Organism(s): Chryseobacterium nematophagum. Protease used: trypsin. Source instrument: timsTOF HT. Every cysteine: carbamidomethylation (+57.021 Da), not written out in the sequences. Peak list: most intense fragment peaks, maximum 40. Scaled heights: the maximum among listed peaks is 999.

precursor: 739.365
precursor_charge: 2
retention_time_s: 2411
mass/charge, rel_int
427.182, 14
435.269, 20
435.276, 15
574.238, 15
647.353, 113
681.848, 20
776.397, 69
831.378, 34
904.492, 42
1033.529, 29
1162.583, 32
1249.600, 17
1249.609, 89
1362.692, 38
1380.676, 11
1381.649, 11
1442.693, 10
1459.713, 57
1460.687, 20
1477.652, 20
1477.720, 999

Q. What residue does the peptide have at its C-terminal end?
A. Arginine, symbol R.

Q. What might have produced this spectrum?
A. DLSEEKEPDIFR (confidence 0.99)

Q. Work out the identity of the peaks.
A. 435.269 = y3; 647.353 = y5; 776.397 = y6; 904.492 = y7; 1033.529 = y8; 1162.583 = y9; 1249.609 = y10; 1362.692 = y11; 681.848 = y11 2+; 574.238 = b5; 831.378 = b7; 427.182 = b4-H2O; 1477.720 = prec

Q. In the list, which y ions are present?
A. y3, y5, y6, y7, y8, y9, y10 and y11.

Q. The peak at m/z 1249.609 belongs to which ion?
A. Peak m/z 1249.609 -> y10: the last 10 residues (SEEKEPDIFR), charge 1+.

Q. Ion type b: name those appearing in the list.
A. b5 and b7.